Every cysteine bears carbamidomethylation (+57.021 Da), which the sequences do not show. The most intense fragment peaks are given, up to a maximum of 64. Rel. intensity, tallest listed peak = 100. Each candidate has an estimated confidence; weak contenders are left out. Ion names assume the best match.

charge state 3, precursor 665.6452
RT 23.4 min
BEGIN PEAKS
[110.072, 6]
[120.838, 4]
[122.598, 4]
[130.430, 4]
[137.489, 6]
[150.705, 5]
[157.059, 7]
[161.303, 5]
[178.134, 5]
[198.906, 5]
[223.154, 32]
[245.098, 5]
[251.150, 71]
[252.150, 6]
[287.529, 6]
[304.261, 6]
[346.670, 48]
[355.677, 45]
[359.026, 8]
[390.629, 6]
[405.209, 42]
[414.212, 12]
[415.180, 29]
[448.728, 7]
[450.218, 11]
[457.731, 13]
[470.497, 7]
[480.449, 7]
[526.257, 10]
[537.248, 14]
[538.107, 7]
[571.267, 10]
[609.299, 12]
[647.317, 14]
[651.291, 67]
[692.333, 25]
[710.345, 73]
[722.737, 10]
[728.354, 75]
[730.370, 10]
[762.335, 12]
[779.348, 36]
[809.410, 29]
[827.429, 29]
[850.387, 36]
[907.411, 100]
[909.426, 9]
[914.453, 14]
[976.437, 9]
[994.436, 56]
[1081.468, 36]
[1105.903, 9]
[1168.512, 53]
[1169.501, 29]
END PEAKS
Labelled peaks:
- immonium H, 110.072
- a(2), 223.154
- b(2), 251.150
- b(7)-H2O^2, 355.677
- b(8)-H2O^2, 405.209
- b(8)^2, 414.212
- b(9)-H2O^2, 448.728
- y(4), 450.218
- b(9)^2, 457.731
- b(5), 526.257
- y(5), 537.248
- b(6)-H2O, 609.299
- y(6), 651.291
- b(7)-H2O, 710.345
- b(7), 728.354
- y(7), 779.348
- b(8)-H2O, 809.410
- b(8), 827.429
- y(8), 850.387
- y(9), 907.411
- b(9), 914.453
- y(10)-H2O, 976.437
- y(10), 994.436
- y(11), 1081.468
- y(12), 1168.512
Best match: HLSTSTTVSSSGAQNSDSTK
Assignment confidence: firm, 99%
Formula: C78H131N25O36 | Calculated mass: 1993.9189 Da | Precursor error: -2.5 ppm | Matched intensity: 74% | Protein match: Pogo transposable element with ZNF domain (POGZ, Q7Z3K3) | Residues: 64-83 | Protein's organism: Homo sapiens | Measured neutral mass: 1993.914 Da | Order not fixed by the main ion series: H1-L2, S3-S5, D17-K20

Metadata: Organism: Homo sapiens. Spectra were acquired by HCD fragmentation.